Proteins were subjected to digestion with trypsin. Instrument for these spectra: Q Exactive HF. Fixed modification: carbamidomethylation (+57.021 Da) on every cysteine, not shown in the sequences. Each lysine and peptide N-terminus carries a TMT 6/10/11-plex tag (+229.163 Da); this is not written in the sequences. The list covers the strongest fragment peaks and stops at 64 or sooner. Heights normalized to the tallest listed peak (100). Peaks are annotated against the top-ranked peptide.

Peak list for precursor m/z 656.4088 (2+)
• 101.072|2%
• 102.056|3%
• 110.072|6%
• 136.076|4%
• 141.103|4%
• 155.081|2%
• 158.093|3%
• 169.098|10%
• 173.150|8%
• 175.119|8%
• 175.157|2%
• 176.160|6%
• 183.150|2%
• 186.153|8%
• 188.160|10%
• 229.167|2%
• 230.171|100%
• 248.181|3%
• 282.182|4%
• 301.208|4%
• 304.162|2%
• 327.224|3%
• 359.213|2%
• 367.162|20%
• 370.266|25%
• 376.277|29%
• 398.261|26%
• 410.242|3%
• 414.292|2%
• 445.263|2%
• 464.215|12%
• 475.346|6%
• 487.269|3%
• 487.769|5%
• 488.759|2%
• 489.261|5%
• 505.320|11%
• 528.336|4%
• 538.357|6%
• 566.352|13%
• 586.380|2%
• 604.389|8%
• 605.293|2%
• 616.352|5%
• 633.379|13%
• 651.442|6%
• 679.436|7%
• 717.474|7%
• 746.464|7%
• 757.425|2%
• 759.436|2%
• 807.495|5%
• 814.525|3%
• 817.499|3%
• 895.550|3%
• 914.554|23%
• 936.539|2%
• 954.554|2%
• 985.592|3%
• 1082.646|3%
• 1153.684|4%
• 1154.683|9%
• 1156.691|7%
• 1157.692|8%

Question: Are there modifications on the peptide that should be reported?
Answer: No, none to report.

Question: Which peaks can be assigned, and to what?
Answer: 376.277 (y1 +K), 505.320 (y2 +E), 633.379 (y3 +Q), 746.464 (y4 +I), 817.499 (y5 +A), 914.554 (y6 +P), 985.592 (y7 +A), 327.224 (b1 +P), 398.261 (b2 +A), 566.352 (b4 +PA), 679.436 (b5 +I), 807.495 (b6 +Q), 936.539 (b7 +E), 616.352 (y3-NH3), 370.266 (a2), 538.357 (a4), 651.442 (a5), 282.182 (int PAI), 410.242 (int PAIQ), 101.072 (immonium Q), 102.056 (immonium E), 230.171 (whole tag)

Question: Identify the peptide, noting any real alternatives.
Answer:
1. PAPAIQEK (99%)

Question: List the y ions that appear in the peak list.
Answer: y1, y2, y3, y4, y5, y6 and y7.

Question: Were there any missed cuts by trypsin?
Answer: Zero missed sites.

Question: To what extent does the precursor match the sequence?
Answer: The deviation from the calculated m/z of 656.4055 is +5.1 ppm.

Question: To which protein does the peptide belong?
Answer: Cardiomyopathy-associated protein 5 (Cmya5, Q70KF4), residues 443 to 450.